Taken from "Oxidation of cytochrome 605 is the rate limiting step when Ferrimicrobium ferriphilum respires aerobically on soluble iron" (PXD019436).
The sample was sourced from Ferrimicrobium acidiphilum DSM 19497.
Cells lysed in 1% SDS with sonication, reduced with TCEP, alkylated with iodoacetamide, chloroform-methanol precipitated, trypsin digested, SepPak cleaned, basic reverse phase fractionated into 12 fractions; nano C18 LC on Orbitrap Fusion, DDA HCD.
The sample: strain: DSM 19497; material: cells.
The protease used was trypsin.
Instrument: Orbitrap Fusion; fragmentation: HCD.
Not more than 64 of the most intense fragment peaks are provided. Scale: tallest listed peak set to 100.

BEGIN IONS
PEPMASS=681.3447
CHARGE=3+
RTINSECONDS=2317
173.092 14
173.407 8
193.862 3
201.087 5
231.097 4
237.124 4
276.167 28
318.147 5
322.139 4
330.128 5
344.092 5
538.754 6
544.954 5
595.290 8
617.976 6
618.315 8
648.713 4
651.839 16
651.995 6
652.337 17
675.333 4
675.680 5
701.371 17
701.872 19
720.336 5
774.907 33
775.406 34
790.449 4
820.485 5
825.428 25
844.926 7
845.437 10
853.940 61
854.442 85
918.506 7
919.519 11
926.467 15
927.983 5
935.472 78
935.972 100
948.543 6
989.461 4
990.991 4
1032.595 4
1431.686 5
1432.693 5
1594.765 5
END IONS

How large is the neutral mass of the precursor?
A neutral mass of 2041.012 Da follows from (m/z − 1.00728) × 3.

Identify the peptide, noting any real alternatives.
ATYGTFVILAEEAERN[Deamidated]TR [98%]

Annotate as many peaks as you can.
173.092 (b2+) | 201.087 (AE internal) | 276.167 (y2+) | 318.147 (b3-H2O+) | 322.139 (TYG internal) | 330.128 (AEE internal) | 538.754 (y9++) | 595.290 (y10++) | 651.839 (y11++) | 652.337 (y11++ iso1) | 675.333 (p-H2O+++) | 675.680 (p-NH3+++) | 701.371 (y12++) | 701.872 (y12++ iso1) | 774.907 (y13++) | 775.406 (y13++ iso1) | 825.428 (y14++) | 844.926 (y15-H2O++) | 845.437 (y15-NH3++) | 853.940 (y15++) | 854.442 (y15++ iso1) | 926.467 (y16-H2O++) | 935.472 (y16++) | 935.972 (y16++ iso1)

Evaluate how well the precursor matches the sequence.
Compared with the calculated m/z (681.3445), the error amounts to +0.3 ppm.